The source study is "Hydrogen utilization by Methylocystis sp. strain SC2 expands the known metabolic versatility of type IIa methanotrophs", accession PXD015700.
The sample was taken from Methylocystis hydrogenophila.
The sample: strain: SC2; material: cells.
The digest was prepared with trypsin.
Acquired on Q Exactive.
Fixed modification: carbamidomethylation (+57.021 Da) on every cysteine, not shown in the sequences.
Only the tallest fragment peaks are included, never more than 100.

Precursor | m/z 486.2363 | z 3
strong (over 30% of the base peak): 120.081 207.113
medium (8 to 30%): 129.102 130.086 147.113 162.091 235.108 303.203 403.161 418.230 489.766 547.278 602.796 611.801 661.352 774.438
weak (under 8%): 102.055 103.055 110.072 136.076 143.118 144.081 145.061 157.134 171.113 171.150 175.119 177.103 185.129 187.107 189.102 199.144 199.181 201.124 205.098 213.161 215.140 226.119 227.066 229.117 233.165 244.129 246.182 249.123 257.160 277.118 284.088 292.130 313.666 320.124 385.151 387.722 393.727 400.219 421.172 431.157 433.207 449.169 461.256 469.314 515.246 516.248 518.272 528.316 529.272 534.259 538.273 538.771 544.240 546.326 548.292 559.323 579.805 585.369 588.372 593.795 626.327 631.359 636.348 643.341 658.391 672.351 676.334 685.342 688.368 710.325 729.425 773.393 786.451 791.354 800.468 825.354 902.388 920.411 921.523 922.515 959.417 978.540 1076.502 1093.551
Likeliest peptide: SFEDGFIDKDGVK (0.99)
PTMs: none; Calculated monoisotopic mass: 1455.6882 Da; Matched intensity: 72%; Bonds covered: 12 of 12; Observed mass: 1455.687 Da; Order not shown by the fragments: none
Fragment ions: 207.11 [a2] | 120.08 [imm F] | 602.80 [y11-H2O++] | 547.28 [y10++] | 147.11 [y1] | 129.10 [y1-H2O] | 303.20 [y3] | 661.35 [y6] | 418.23 [y4] | 235.11 [b2] | 489.77 [y9++] | 130.09 [y1-NH3] | 611.80 [y11++] | 774.44 [y7] | 546.33 [y5] | 249.12 [internal-FE-CO] | 320.12 [internal-DGF] | 461.26 [y8++] | 643.34 [y6-H2O] | 400.22 [y4-H2O] | 538.77 [y10-NH3++] | 277.12 [internal-FE] | 387.72 [y7++] | 1093.55 [y10] | 201.12 [internal-ID-CO] | 102.06 [imm E] | 244.13 [internal-DK] | 177.10 [internal-GF-CO] | 538.27 [y10-H2O++] | 246.18 [y2] | 229.12 [internal-ID] | 433.21 [internal-DGFI] | 205.10 [internal-GF] | 685.34 [y12++] | 676.33 [y12-H2O++] | 528.32 [y5-H2O] | 449.17 [internal-FEDG]